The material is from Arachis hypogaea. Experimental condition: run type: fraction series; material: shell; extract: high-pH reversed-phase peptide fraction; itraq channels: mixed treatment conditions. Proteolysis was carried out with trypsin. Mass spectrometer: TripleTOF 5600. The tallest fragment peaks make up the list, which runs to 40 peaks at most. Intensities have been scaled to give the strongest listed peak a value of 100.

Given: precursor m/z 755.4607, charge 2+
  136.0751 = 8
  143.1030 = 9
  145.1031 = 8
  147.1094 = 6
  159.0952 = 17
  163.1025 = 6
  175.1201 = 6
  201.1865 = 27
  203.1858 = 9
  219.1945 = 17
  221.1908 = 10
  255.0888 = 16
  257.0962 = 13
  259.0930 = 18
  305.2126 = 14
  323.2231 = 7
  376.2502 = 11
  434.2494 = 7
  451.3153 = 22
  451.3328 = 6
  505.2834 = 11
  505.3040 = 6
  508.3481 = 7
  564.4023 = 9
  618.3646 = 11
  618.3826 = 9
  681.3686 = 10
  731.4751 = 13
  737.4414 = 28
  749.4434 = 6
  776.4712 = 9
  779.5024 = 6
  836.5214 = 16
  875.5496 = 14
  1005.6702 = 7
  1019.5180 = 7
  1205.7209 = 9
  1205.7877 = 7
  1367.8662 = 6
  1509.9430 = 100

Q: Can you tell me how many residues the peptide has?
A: It contains 8 residues.

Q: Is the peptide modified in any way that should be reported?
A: The answer is yes: an iTRAQ 8-plex tag on the N-terminus and an iTRAQ 8-plex tag on K8.

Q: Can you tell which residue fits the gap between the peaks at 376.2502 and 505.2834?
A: It works out to 129.0332, which fits glutamate (E) (residue mass 129.0426).

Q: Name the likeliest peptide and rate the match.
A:
- [+304.2054]-AELISQIK[+304.2054] (confidence 85%)

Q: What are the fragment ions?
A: y1 +K[+304.2054] 451.3153; y2 +I 564.4023; y4 +SQ 779.5024; y6 +LI 1005.6702; b1 +[+304.2054]-A 376.2502; b2 +E 505.2834; b3 +L 618.3826; b4 +I 731.4751; y5-17 875.5496; whole tag 305.2126